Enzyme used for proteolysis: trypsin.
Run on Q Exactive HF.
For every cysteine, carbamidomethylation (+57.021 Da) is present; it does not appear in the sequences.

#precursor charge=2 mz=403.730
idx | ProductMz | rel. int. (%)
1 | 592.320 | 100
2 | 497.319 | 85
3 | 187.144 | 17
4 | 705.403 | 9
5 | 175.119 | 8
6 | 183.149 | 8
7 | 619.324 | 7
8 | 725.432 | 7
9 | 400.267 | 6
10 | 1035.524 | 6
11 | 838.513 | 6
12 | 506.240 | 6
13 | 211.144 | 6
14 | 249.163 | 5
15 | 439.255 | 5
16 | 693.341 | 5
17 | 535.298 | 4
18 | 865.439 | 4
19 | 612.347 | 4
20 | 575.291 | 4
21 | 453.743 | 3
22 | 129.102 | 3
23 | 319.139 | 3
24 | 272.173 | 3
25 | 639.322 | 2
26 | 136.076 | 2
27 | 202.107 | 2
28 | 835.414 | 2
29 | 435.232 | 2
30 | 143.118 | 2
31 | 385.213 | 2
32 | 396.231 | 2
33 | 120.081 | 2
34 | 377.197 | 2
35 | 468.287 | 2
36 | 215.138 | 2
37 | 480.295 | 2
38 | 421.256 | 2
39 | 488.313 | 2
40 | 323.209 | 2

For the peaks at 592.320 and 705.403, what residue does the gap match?
The spacing of 113.083 matches leucine or isoleucine (L/I), whose residue mass is 113.084.

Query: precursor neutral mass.
Using (m/z − 1.00728) × 2, the mass is 805.445 Da.

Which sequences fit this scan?
1. TLGNFVR: 0.99

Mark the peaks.
y1 175.12
y3 421.26
y4 535.30
y5 592.32
y6 705.40
b2 215.14
y5-17 575.29
a2 187.14
int(GNF) 319.14
imm F 120.08

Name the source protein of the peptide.
Small ribosomal subunit protein uS5 (CHLRE_01g039250v5, A0A2K3E794), residues 230 to 236.

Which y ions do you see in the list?
y1, y3, y4, y5 and y6.

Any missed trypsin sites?
The peptide contains none.

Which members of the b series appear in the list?
b2.